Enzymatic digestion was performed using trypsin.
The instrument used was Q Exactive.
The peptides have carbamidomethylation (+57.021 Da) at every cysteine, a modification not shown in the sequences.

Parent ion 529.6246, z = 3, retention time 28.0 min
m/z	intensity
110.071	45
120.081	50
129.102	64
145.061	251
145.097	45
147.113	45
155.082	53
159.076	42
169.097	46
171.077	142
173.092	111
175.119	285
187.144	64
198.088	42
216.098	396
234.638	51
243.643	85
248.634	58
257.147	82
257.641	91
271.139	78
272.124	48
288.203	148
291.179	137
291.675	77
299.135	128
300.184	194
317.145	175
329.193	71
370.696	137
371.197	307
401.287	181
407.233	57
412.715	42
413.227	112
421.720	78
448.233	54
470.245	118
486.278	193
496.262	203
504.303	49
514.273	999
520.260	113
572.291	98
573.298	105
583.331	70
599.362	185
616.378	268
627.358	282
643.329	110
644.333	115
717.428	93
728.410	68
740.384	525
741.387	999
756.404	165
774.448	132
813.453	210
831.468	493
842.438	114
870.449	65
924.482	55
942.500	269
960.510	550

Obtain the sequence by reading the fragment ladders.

Given a precursor m/z of 529.6246 and a charge of 3+, the neutral mass equals 1585.852 Da.

Reading the y ions from the C-terminus, with water plus a proton (19.018) as the start:
y1 175.119: +156.101 = R
y2 288.203: +113.084 = L/I
y3 401.287: +113.084 = L/I
y5 616.378: +215.091 = a gap, perhaps N + T, or Q + S
y6 717.428: +101.050 = T
y7 774.448: +57.020 = G
y8 831.468: +57.020 = G
y9 960.510: +129.042 = E
Last y ion to MH+: 626.35 = a gap, left open

Beginning at a proton (1.007), read the b ions from the N-terminus:
b 413.227: +412.220 = a gap, left open
b 514.273: +101.046 = T
b 627.358: +113.085 = L/I
b 756.404: +129.046 = E
b 870.449: +114.045 = possibly N, or G + G

Result: [gap 412.220]TLEGGT[gap 215.091]LLR, incomplete where a mass is shown. L is written for L/I.

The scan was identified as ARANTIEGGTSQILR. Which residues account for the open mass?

412.220: ARAN, 412.218 by calculation
215.091: SQ, 215.091 by calculation
Its calculated mass is 1585.854 Da, and the precursor gives 1585.852.

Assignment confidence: 99%
Peak identities: y1+ = 175.119, y2+ = 288.203, y3+ = 401.287, y5+ = 616.378, y6+ = 717.428, y7+ = 774.448, y8+ = 831.468, y9+ = 960.510, b4+ = 413.227, b5+ = 514.273, b5++ = 257.641, b6+ = 627.358, b7+ = 756.404, b9+ = 870.449, y8-H2O+ = 813.453, y8-H2O++ = 407.233, y9-H2O+ = 942.500, b5-H2O+ = 496.262, b5-H2O++ = 248.634, a5+ = 486.278, a6+ = 599.362, a7+ = 728.410, int(GT) = 159.076, int(NT-H2O) = 198.088, int(NT) = 216.098, int(TSQ-H2O) = 299.135, int(TSQ) = 317.145